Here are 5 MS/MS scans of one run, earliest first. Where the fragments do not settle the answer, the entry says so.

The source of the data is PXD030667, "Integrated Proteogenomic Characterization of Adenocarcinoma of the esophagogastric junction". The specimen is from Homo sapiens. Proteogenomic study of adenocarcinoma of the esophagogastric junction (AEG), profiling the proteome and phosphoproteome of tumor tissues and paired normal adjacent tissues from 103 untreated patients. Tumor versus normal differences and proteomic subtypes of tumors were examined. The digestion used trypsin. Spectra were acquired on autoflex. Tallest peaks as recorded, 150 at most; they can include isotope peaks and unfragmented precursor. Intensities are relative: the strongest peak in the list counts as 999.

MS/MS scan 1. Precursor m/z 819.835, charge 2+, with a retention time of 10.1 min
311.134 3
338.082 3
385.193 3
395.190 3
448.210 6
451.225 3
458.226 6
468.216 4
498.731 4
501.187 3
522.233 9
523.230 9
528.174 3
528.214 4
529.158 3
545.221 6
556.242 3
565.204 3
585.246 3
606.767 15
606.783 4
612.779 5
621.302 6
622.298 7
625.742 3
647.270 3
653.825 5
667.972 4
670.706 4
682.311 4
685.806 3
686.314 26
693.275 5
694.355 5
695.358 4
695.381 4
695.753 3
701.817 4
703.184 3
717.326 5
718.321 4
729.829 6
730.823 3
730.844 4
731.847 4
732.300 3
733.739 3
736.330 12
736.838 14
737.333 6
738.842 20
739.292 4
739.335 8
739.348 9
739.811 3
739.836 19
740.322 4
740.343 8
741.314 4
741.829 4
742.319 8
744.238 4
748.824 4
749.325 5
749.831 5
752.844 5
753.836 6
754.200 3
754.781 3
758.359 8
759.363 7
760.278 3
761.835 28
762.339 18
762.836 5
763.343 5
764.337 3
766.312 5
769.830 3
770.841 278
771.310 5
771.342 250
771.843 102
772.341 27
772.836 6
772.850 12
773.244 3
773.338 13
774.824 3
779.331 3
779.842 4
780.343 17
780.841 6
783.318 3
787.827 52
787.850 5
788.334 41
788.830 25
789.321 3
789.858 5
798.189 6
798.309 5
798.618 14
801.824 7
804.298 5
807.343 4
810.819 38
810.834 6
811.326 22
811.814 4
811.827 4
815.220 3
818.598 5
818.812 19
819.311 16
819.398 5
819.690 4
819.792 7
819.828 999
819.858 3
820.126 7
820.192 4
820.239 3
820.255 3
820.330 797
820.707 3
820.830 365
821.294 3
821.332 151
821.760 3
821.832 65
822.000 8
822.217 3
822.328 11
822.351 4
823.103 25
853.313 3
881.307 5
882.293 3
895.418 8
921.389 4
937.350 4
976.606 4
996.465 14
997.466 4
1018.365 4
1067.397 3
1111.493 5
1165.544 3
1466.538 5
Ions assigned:
y4 522.233
y5 +V 621.302
y6 +H 758.359
y7 +H 895.418
y7^2 448.210
y8 +T 996.465
y8^2 498.731
y9 +D 1111.493
y9^2 556.242
y10^2 +T 606.767
y12^2 +SA 685.806
y13^2 +T 736.330
b5 528.174
b7 +DT 744.238
b8 +H 881.307
b9 +H 1018.365
b6-98 545.221
b8-98 783.318
parent-98^2 770.841
parent-64^2 787.827
parent-18^2 810.834
parent^2 819.828
y13^2 13C 736.838
y13^2 13C2 737.333
y6 13C 759.363
parent-98^2 13C 771.342
parent-98^2 13C2 771.843
parent-98^2 13C3 772.341
parent-64^2 13C 788.334
parent-64^2 13C2 788.830
y8 13C 997.466
Match: S[Phospho]TSATDTHHVEM[Oxidation]AR
Reliability: 0.95
From protein: Branched-chain alpha-ketoacid dehydrogenase kinase (BCKDK, O14874)

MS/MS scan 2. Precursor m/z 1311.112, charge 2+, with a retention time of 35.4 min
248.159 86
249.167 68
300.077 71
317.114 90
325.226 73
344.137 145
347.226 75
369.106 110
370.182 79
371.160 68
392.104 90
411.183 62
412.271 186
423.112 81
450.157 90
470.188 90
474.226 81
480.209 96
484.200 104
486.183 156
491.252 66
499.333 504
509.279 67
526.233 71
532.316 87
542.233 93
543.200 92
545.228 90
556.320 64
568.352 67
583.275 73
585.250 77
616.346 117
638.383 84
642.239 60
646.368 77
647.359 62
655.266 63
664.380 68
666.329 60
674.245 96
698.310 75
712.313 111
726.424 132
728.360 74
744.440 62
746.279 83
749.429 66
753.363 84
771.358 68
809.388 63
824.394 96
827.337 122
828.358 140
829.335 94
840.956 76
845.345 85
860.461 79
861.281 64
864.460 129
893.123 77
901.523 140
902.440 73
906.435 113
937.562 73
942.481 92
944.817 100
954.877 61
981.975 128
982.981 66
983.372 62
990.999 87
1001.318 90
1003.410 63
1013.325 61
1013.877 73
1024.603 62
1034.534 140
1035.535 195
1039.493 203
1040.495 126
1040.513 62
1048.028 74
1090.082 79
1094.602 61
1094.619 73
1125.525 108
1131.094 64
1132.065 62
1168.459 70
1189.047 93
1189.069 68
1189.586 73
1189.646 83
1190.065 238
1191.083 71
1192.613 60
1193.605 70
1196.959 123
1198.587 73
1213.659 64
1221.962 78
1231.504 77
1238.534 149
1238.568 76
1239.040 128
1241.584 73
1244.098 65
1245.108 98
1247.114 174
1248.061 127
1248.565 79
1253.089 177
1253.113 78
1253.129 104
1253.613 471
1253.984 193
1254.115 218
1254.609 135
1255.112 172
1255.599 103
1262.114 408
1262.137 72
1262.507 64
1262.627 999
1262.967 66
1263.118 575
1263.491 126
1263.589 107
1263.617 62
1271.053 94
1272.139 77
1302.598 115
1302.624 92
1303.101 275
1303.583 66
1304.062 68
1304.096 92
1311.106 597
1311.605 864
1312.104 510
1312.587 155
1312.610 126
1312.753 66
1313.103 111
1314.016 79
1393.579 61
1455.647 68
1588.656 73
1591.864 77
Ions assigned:
y4 499.333
y5 +S[Phospho] 666.329
y6 +S 753.363
y7 +A 824.394
y9 +PL 1034.534
y11 +AS 1192.613
y19^2 981.975
y20^2 +D 1039.493
y23^2 +ALD 1189.069
b7 746.279
b8 +V 845.345
y5-98 568.352
y7-98 726.424
y11-98 1094.619
y12-98^2 616.346
y16-98 1591.864
y21-98^2 1048.028
b4-18 411.183
b8-18 827.337
parent-98^2 1262.114
parent-17^2 1302.598
parent^2 1311.106
parent-17^2 13C 1303.101
parent^2 13C 1311.605
parent^2 13C2 1312.104
parent^2 13C3 1312.610
Match: EDALDDSVSSSSVHASPLASS[Phospho]PVRK
Reliability: 0.95

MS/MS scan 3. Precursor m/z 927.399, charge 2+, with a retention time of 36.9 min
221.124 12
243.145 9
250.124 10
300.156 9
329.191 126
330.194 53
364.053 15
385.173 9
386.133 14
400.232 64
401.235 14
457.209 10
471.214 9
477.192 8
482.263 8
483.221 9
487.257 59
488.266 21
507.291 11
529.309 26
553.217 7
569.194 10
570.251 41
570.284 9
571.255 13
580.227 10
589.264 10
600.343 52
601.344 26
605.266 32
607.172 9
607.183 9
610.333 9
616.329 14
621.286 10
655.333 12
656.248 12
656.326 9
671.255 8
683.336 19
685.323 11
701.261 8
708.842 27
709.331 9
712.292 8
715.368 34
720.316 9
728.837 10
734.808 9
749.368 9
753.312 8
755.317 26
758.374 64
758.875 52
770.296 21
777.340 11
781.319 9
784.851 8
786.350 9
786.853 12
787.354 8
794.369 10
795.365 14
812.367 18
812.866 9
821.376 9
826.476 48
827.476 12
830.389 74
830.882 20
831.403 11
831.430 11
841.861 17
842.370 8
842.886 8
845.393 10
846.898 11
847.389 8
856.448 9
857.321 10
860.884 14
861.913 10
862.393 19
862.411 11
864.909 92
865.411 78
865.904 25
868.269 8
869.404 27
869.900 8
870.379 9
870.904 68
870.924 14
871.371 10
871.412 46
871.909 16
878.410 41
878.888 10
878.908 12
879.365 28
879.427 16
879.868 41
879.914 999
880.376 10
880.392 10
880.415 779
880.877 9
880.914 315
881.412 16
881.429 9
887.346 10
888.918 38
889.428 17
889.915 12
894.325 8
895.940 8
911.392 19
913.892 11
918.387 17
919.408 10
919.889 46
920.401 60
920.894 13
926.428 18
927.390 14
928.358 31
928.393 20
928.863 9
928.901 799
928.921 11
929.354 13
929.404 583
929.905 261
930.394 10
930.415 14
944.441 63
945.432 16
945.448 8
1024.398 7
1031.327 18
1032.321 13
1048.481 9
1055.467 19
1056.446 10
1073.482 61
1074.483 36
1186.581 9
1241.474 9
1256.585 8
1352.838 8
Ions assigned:
y3 +PGR 329.191
y4 +A 400.232
y5 +S 487.257
y6 +L 600.343
y7 +D 715.368
y8 +D 830.389
y9 +N 944.441
y10 +E 1073.482
y11 +L 1186.581
b3 +ALD 300.156
b7 781.319
b9 +EN 1024.398
y10-18 1055.467
y10-17 1056.446
y13-98^2 685.323
y14-98^2 728.837
y15-98^2 786.350
y16-98^2 842.886
b5-18 483.221
b6-98 570.251
b7-98 683.336
b8-98 812.367
a7 753.312
parent-98^2 878.410
parent-18^2 918.387
parent^2 927.390
y3 13C 330.194
y4 13C 401.235
b6-98 13C 571.255
y6 13C 601.344
y15-98^2 13C 786.853
y15-98^2 13C2 787.354
parent-98^2 13C 878.908
y9 13C 945.448
y10 13C 1074.483
Match: ALDSNS[Phospho]LENDDLSAPGR
Reliability: 0.80
Not ruled out: ALDS[Phospho]NSLENDDLSAPGR (0.20)
The site of the modification is ambiguous.
From protein: Leucine-rich repeat flightless-interacting protein 1 (LRRFIP1, Q32MZ4)

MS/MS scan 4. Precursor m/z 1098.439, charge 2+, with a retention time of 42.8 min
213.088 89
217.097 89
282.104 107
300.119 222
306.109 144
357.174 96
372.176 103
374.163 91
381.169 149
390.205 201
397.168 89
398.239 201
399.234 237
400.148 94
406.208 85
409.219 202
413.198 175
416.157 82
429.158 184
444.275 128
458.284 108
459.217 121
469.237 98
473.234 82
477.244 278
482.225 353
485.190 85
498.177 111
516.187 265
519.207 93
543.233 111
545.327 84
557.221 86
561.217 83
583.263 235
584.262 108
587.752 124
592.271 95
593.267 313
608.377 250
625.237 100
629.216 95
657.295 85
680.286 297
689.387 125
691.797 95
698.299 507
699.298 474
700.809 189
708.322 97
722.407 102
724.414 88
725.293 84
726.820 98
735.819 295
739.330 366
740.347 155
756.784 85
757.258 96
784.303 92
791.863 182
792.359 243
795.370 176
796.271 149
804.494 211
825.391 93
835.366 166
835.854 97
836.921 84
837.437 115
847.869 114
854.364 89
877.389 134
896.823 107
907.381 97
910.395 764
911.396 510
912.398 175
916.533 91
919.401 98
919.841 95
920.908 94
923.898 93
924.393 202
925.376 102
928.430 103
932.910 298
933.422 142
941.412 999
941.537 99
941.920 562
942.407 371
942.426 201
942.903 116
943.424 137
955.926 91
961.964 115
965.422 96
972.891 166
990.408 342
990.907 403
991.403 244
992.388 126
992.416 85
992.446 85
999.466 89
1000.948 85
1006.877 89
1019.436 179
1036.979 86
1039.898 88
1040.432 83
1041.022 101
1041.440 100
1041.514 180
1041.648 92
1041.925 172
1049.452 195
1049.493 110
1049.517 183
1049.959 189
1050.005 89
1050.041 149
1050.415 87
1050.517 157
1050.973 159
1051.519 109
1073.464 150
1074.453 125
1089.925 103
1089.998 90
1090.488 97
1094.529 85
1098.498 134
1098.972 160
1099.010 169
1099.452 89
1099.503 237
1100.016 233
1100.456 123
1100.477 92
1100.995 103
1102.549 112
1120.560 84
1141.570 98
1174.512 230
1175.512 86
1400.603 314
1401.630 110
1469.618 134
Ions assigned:
y3 +QSR 390.205
y4 +S 477.244
y5 +D 592.271
y6 +F 739.330
y8 +GN 910.395
y9 +Y 1073.464
y10 +T 1174.512
y10^2 587.752
y12 +PE 1400.603
y12^2 700.809
y13^2 +S[Phospho] 784.303
y17^2 990.408
b4 429.158
b5 +S 516.187
b7 +LS[Phospho] 796.271
y7-18 835.366
y12-18^2 691.797
y13-98 1469.618
y14-98^2 791.863
y17-98^2 941.412
b5-18 498.177
b7-98 698.299
b9-98 924.393
parent-98^2 1049.452
parent-17^2 1089.925
PDS-18 internal 282.104
PDS internal 300.119
PDSL internal 413.198
y14-98^2 13C 792.359
y8 13C 911.396
y8 13C2 912.398
y17-98^2 13C 941.920
y17-98^2 13C2 942.426
y17^2 13C 990.907
y17^2 13C2 991.403
parent-98^2 13C 1049.959
y10 13C 1175.512
Match: DTPDSLS[Phospho]PETYGNFDSQSR
Reliability: 0.99
From protein: Protein Hook homolog 2 (HOOK2, Q96ED9)

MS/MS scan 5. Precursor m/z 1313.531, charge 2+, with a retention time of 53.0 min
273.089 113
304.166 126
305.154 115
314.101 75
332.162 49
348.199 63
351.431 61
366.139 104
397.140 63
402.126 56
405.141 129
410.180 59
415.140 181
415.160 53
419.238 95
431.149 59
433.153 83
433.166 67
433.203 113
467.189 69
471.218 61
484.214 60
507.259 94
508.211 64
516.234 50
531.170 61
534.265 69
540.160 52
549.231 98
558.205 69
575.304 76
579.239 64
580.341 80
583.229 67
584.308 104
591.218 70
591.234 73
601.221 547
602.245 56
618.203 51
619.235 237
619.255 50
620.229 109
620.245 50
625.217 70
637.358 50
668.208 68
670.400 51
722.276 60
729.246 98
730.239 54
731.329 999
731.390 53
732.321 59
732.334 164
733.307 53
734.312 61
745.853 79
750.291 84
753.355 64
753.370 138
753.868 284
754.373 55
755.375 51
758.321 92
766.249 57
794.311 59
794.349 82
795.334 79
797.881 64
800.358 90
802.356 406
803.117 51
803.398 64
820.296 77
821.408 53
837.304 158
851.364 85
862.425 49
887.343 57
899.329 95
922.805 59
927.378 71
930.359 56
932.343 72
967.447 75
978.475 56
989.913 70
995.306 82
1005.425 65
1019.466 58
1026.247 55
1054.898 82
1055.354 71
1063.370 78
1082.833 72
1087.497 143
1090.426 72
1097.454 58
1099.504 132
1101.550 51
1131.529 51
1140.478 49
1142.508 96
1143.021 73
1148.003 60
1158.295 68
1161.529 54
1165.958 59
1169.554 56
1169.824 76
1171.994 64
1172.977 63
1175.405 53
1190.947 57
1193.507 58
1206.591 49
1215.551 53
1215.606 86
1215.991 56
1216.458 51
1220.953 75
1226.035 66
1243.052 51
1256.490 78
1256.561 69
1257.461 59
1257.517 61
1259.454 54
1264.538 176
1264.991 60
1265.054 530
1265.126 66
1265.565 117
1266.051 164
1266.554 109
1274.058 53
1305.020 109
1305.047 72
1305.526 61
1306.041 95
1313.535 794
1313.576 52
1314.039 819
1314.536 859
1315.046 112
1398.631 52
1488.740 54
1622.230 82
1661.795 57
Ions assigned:
y2 +ER 304.166
y6 731.329
y11 1256.490
y14^2 +PHL 802.356
y19^2 1097.454
y20^2 +T 1148.003
b4 433.153
b5 +W 619.235
b6 +M 750.291
b7 +S 837.304
b11 1257.461
y7-98 800.358
y10-98 1087.497
y14-98^2 753.370
y15-17^2 851.364
y21-98^2 1142.508
b3-18 314.101
b4-18 415.140
b5-18 601.221
b11-18^2 620.229
a6 722.276
parent-98^2 1264.538
parent-17^2 1305.020
parent^2 1313.535
PHL internal 348.199
MSAD internal 405.141
PHLA internal 419.238
y6 13C 732.334
parent-17^2 13C 1305.526
parent^2 13C 1314.039
parent^2 13C2 1314.536
parent^2 13C3 1315.046
Match: [Acetyl]-SDSTWMSADPHLASSLS[Phospho]PSQDER
Reliability: 0.90
Not ruled out: [Acetyl]-SDSTWMSADPHLAS[Phospho]SLSPSQDER (0.05); [Acetyl]-SDSTWMSADPHLASS[Phospho]LSPSQDER (0.05)
The site of the modification is ambiguous.
From protein: Nucleolar protein 4-like (NOL4L, Q96MY1)